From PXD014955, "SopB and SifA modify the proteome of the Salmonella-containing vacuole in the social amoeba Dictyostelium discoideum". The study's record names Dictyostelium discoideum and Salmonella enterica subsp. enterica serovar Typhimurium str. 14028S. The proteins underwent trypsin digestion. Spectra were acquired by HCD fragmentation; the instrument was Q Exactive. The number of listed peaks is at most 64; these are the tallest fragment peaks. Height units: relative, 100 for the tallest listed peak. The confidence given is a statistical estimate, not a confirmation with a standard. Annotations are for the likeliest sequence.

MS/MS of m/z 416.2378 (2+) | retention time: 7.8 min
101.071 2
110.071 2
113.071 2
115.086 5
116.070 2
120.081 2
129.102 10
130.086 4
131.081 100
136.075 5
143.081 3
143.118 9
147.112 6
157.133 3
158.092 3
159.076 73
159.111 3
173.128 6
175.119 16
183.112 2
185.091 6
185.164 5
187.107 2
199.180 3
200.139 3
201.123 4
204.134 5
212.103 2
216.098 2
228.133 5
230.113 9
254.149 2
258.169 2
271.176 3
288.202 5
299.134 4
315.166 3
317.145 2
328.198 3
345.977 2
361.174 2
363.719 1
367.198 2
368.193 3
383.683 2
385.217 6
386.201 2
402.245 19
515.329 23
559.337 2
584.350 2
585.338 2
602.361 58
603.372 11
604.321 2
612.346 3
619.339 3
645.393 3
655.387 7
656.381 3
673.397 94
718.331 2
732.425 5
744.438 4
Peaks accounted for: 115.086 internal AA-CO, 131.081 a2, 143.081 internal AA, 158.092 y1-NH3, 159.076 b2, 173.128 internal SI-CO, 175.119 y1, 183.112 internal SI-H2O, 200.139 internal IN-CO, 201.123 internal SI, 212.103 b3-H2O, 228.133 internal IN, 230.113 b3, 258.169 y4 2+, 271.176 y2-NH3, 288.202 y2, 299.134 b4-H2O, 315.166 internal SIN, 317.145 b4, 328.198 y6-H2O 2+, 363.719 y7-H2O 2+, 385.217 y3-NH3, 386.201 internal ASIN, 402.245 y3, 515.329 y4, 584.350 y5-H2O, 585.338 y5-NH3, 602.361 y5, 655.387 y6-H2O, 673.397 y6, 744.438 y7
Candidate: SAASINLR
Assignment confidence: 99%
Calculated monoisotopic mass: 830.4610 Da
Species: Dictyostelium discoideum
Measured neutral mass: 830.461 Da
Stretches of unproven order: none